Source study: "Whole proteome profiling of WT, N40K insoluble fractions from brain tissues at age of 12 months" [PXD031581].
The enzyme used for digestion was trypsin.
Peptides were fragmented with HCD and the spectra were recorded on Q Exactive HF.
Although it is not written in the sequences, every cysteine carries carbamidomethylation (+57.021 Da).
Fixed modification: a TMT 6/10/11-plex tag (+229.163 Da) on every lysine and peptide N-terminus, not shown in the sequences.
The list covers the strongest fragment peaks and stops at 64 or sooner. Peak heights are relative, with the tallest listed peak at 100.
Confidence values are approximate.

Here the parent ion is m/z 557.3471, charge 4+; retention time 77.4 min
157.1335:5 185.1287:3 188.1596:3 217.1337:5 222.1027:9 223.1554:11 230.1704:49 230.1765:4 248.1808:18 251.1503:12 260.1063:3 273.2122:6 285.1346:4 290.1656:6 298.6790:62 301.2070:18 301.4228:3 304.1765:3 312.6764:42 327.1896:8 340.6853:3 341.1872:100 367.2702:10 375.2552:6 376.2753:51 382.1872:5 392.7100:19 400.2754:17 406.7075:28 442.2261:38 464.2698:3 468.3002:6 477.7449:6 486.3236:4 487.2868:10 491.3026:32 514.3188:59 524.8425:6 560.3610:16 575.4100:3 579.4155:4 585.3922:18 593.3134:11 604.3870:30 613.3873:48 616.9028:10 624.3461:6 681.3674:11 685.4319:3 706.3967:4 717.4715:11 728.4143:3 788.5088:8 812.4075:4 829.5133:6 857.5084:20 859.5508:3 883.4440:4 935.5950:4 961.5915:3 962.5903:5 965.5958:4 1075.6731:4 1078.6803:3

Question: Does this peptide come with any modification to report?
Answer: None to report.

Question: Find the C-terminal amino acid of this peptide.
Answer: K, that is, lysine.

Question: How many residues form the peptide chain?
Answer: A total of 14 residues.

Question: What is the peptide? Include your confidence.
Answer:
#1 AVNVPFHLALSDKK [99%]

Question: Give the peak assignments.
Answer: 514.32 [b3] | 376.28 [y1] | 230.17 [whole tag] | 613.39 [b4] | 857.51 [b6] | 301.21 [b1] | 585.39 [a4] | 400.28 [b2] | 560.36 [y6^2] | 616.90 [y7^2] | 367.27 [y2^2] | 829.51 [a6] | 273.21 [a1] | 468.30 [y4^2] | 524.84 [y5^2] | 382.19 [int(PFH)] | 486.32 [a3] | 935.60 [y4] | 685.43 [y8^2]
Probable second peptide in the scan: AWHGMAALLDK, 3+, precursor 557.65. Ions: 487.29 [b2] | 491.30 [y2] | 604.39 [y3] | 624.35 [b3] | 681.37 [b4] | 717.47 [y4] | 788.51 [y5] | 812.41 [b5] | 859.55 [y6] | 883.44 [b6]